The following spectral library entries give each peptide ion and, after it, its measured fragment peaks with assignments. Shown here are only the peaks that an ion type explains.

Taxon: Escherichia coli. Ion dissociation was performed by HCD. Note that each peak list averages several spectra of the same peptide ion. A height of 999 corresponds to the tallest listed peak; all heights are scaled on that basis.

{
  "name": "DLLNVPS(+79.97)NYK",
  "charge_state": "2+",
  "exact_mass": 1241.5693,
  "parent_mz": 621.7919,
  "moz": [86.097, 88.040, 129.102, 130.086, 136.076, 147.113, 186.124, 200.139, 201.123, 211.108, 214.119, 228.134, 229.118, 310.176, 324.192, 327.203, 342.202, 424.219, 456.245, 493.240, 555.314, 590.293, 688.270, 689.362, 787.337, 803.404, 901.382, 916.489],
  "rel_int": [619, 49, 111, 45, 73, 99, 54, 28, 829, 30, 42, 273, 598, 37, 24, 43, 123, 51, 83, 64, 52, 999, 77, 126, 35, 225, 64, 106],
  "ann": ["imm(L/I)", "a1", "y1-H2O", "y1-NH3", "imm(Y)", "y1", "internal NV-CO", "internal LN-CO", "a2", "b2-H2O", "internal NV", "internal LN", "b2", "y2", "b3-H2O", "internal LNV", "b3", "y3", "b4", "y4-H3PO4", "b5", "y5-H3PO4", "y5", "y6-H3PO4", "y6", "y7-H3PO4", "y7", "y8-H3PO4"]
}
Match probability: 98%

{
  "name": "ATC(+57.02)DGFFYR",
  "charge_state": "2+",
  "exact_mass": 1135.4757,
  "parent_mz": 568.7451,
  "moz": [112.087, 120.081, 133.043, 136.076, 145.097, 155.081, 158.092, 173.092, 175.119, 276.065, 315.112, 320.124, 321.156, 333.086, 338.182, 468.223, 473.697, 485.250, 632.318, 689.340, 804.367, 947.377, 964.397],
  "rel_int": [58, 460, 474, 390, 461, 107, 75, 260, 435, 153, 71, 45, 121, 111, 186, 73, 50, 359, 142, 999, 651, 52, 523],
  "ann": ["imm(R-NH3)", "imm(F)", "imm(C(cam))", "imm(Y)", "a2", "b2-H2O", "y1-NH3", "b2", "y1", "internal C(+57.02)D", "b3-H2O", "internal DGF", "y2-NH3", "internal C(+57.02)DG", "y2", "y3-NH3", "y7-H2O(2+)", "y3", "y4", "y5", "y6", "y7-NH3", "y7"]
}
Match probability: 99%

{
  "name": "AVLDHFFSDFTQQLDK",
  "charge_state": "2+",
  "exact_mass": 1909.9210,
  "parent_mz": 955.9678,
  "moz": [143.118, 147.113, 171.113, 201.123, 225.098, 229.118, 230.114, 244.129, 253.093, 262.140, 263.148, 285.134, 357.176, 358.172, 366.177, 375.224, 399.224, 400.161, 485.271, 486.257, 503.284, 508.289, 513.247, 536.283, 614.316, 631.344, 631.796, 640.804, 655.357, 683.352, 732.390, 756.859, 802.424, 814.372, 830.419, 870.915, 879.458, 917.451, 946.964, 947.462, 994.484, 1032.478, 1081.516, 1151.547, 1179.547, 1211.559, 1228.585, 1262.586, 1280.598, 1375.655, 1390.645, 1408.654, 1512.715, 1536.715, 1627.741, 1649.794, 1764.824],
  "rel_int": [384, 427, 431, 89, 106, 84, 130, 110, 265, 577, 106, 229, 94, 85, 231, 421, 88, 155, 127, 209, 323, 550, 110, 700, 134, 281, 92, 84, 337, 703, 239, 475, 90, 191, 342, 244, 371, 128, 203, 272, 196, 417, 565, 124, 297, 93, 999, 209, 190, 767, 106, 198, 180, 183, 142, 82, 96],
  "ann": ["a2", "y1", "b2", "internal LD-CO", "internal DH-CO", "internal LD", "internal TQ", "y2-H2O", "internal DH", "y2", "y2 M+1", "internal HF", "internal QLD", "internal TQQ", "internal LDH", "y3", "b4", "internal DHF", "y4-H2O", "y4-NH3", "y4", "a5", "internal LDHF", "b5", "y5-NH3", "y5", "b11-H2O(2+)", "b11(2+)", "a6", "b6", "y6", "y12(2+)", "a7", "y13(2+)", "b7", "y14(2+)", "y7", "b8", "p-H2O(2+)", "p-NH3(2+)", "y8", "b9", "y9", "a10", "b10", "y10-NH3", "y10", "b11-H2O", "b11", "y11", "b12-H2O", "b12", "y12", "b13", "y13", "b14", "b15"]
}
Match probability: 99%

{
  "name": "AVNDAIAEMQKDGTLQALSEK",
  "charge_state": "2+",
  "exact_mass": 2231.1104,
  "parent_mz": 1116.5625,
  "moz": [171.113, 230.077, 258.144, 276.155, 285.155, 301.114, 363.187, 400.182, 414.197, 443.222, 454.191, 471.219, 476.271, 547.308, 556.310, 567.278, 584.303, 638.315, 655.342, 675.367, 767.358, 784.382, 788.453, 824.913, 878.930, 879.442, 881.454, 889.499, 915.422, 916.974, 946.519, 1031.507, 1061.546, 1107.554, 1108.052, 1189.638, 1300.677, 1317.700, 1448.740, 1557.767, 1559.771, 1577.784, 1630.812, 1631.804, 1648.822, 1761.905, 1869.937],
  "rel_int": [131, 115, 109, 144, 97, 280, 719, 319, 154, 154, 194, 802, 379, 440, 114, 133, 377, 90, 194, 232, 95, 294, 131, 220, 84, 137, 183, 87, 147, 279, 826, 243, 999, 291, 507, 475, 177, 271, 479, 95, 97, 399, 86, 105, 839, 184, 101],
  "ann": ["b2", "internal ND", "y2-H2O", "y2", "b3", "internal NDA", "y3", "b4", "internal NDAI", "a5", "b5-NH3", "b5", "y4", "y5", "a6", "b6-NH3", "b6", "b7-NH3", "b7", "y6", "b8-NH3", "b8", "y7", "y15(2+)", "b17(2+)", "b17(2+) M+1", "y16(2+)", "y8", "b9", "y17(2+)", "y9", "y19(2+)", "y10", "p-H2O(2+)", "p-NH3(2+)", "y11", "y12-NH3", "y12", "y13", "b15", "y14-H2O", "y14", "y15-H2O", "y15-NH3", "y15", "y16", "b18"]
}
Match probability: 99%

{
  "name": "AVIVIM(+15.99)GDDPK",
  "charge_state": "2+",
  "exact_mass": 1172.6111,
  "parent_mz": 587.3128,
  "moz": [129.102, 130.086, 143.118, 147.113, 171.113, 226.155, 244.166, 284.197, 360.196, 383.266, 435.118, 531.241, 614.278, 678.277, 727.362, 791.361, 826.431, 890.431],
  "rel_int": [467, 188, 887, 362, 849, 130, 999, 332, 63, 61, 260, 132, 152, 113, 195, 137, 151, 94],
  "ann": ["y1-H2O", "y1-NH3", "a2", "y1", "b2", "y2-H2O", "y2", "b3", "internal VIM(+15.99)", "b4", "internal M(+15.99)GDD", "y5", "y6-CH4SO", "y6", "y7-CH4SO", "y7", "y8-CH4SO", "y8"]
}
Match probability: 99%

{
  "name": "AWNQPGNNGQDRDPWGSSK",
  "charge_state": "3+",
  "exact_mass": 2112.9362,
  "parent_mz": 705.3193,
  "moz": [147.113, 155.081, 159.092, 216.134, 230.129, 234.145, 243.109, 258.124, 269.124, 301.130, 321.177, 360.188, 372.167, 378.198, 383.167, 429.188, 483.199, 500.225, 564.278, 643.320, 661.331, 759.341, 798.860, 799.357, 807.867, 862.890, 863.386, 920.406, 928.918, 932.459, 1232.564, 1614.723],
  "rel_int": [109, 26, 265, 35, 696, 141, 355, 999, 42, 124, 117, 34, 280, 259, 35, 36, 45, 87, 47, 55, 826, 93, 79, 135, 931, 67, 157, 82, 151, 109, 49, 99],
  "ann": ["y1", "internal PG", "imm(W)", "y2-H2O", "a2", "y2", "internal NQ", "b2", "internal PGN", "internal WN", "y3", "y4-H2O", "b3", "y4", "internal PGNN", "internal WNQ", "b4-NH3", "b4", "y5", "y6-H2O", "y6", "y14(2+)", "y15-H2O(2+)", "y15-NH3(2+)", "y15(2+)", "y16-H2O(2+)", "y16-NH3(2+)", "y17-NH3(2+)", "y17(2+)", "y8", "y11", "y15"]
}
Match probability: 99%